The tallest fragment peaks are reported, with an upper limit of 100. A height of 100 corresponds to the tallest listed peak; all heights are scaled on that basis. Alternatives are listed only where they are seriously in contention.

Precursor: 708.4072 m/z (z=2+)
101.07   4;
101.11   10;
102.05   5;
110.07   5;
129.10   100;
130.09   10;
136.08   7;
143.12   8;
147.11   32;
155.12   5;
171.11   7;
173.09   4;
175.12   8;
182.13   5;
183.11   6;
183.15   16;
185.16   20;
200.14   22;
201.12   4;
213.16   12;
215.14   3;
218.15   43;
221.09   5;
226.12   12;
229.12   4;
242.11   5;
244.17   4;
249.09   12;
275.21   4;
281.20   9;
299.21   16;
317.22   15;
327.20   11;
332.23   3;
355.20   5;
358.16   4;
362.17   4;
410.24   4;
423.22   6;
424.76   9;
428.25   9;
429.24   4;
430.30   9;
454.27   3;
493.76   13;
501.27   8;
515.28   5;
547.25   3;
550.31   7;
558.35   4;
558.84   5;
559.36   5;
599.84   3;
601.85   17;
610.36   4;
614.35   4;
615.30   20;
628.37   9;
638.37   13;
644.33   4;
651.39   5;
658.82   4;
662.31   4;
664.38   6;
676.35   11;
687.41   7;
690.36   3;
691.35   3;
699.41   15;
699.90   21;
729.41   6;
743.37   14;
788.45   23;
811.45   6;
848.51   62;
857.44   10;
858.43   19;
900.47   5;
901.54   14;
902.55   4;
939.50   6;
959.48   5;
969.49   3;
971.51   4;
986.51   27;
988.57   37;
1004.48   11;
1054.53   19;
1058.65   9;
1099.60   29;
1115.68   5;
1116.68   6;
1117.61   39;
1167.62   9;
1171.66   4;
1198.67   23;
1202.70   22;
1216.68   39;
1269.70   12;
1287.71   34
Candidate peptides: {"KAVESLTQELVAK": "secure, 99%"}
Calculated monoisotopic mass: 1414.8031 Da; Mass error: -2.3 ppm; Matched intensity: 60%; Backbone bonds with an ion: 12 of 12; Order not shown by the fragments: none
What each peak is: y(1) at 147.11, y(2) at 218.15, y(3) at 317.22, y(4) at 430.30, y(6) at 687.41, y(7) at 788.45, y(8) at 901.54, y(9) at 988.57, y(10) at 1117.61, y(11) at 1216.68, y(12) at 1287.71, b(2) at 200.14, b(3) at 299.21, b(4) at 428.25, b(5) at 515.28, b(6) at 628.37, b(7) at 729.41, b(8)++ at 429.24, b(9) at 986.51, b(9)++ at 493.76, b(10) at 1099.60, b(11) at 1198.67, b(11)++ at 599.84, b(12) at 1269.70, y(1)-H2O at 129.10, y(1)-NH3 at 130.09, y(2)-NH3 at 201.12, b(2)-H2O at 182.13, b(2)-NH3 at 183.11, b(3)-H2O at 281.20, b(4)-H2O at 410.24, b(6)-H2O at 610.36, b(9)-NH3 at 969.49, a(1) at 101.11, prec-H2O++ at 699.41, prec-NH3++ at 699.90, int(AV-CO) at 143.12, int(AV) at 171.11, int(LV-CO) at 185.16, int(LV) at 213.16, int(LT) at 215.14, int(VE) at 229.12, Q immonium at 101.07, E immonium at 102.05

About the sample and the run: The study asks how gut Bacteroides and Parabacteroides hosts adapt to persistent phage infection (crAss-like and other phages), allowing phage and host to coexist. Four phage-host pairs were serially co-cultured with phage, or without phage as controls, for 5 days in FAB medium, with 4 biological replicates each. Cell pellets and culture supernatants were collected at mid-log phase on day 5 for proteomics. The peptides result from digestion with trypsin. Which instrument and fragmentation? Orbitrap Exploris 480 and HCD.